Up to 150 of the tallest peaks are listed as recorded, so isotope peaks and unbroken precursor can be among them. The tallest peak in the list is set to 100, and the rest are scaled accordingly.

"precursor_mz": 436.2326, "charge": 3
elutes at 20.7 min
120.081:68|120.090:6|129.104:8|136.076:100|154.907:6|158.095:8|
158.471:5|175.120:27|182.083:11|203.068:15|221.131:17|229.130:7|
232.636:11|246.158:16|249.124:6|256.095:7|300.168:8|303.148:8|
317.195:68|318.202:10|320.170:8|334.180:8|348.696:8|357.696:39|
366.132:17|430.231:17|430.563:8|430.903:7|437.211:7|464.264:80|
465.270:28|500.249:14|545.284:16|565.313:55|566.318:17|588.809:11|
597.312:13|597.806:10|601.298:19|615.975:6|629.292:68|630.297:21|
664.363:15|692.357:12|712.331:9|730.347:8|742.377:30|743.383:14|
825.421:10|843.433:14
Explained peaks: 175.12 = y1 +R, 246.16 = y2 +A, 317.20 = y3 +A, 464.26 = y4 +F, 232.64 = y4^2, 565.31 = y5 +T, 500.25 = b4, 629.29 = b5 +E, 742.38 = b6 +L, 843.43 = b7 +T, 158.10 = y1-NH3, 229.13 = y2-NH3, 300.17 = y3-NH3, 825.42 = b7-H2O, 601.30 = a5, 430.23 = parent-H2O^3, 221.13 = int TF-CO, 249.12 = int TF, 120.08 = imm. F, 430.56 = parent-H2O^3 13C, 465.27 = y4 13C, 566.32 = y5 13C, 630.30 = b5 13C, 743.38 = b6 13C
Best match: LDRDELTFAAR, 0.99
Share of listed intensity explained: 63%
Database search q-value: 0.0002
Source protein: Uncharacterized protein (C3Y92_18460, A0A4V0YRA4)
Residues: 263-273
Precursor neutral mass: 1305.676 Da

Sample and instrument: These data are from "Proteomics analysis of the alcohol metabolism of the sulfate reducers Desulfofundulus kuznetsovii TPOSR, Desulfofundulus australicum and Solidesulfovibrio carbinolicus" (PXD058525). Sample conditions: material: cells; genotype: wild type; treatment: electron donor: ethanol; dose: 20 mM; medium: sulfate basal medium with cobalt and vitamin B12; time: mid-exponential phase. Proteins were proteolysed with trypsin. Note that the data were acquired on Orbitrap Exploris 480 with HCD fragmentation.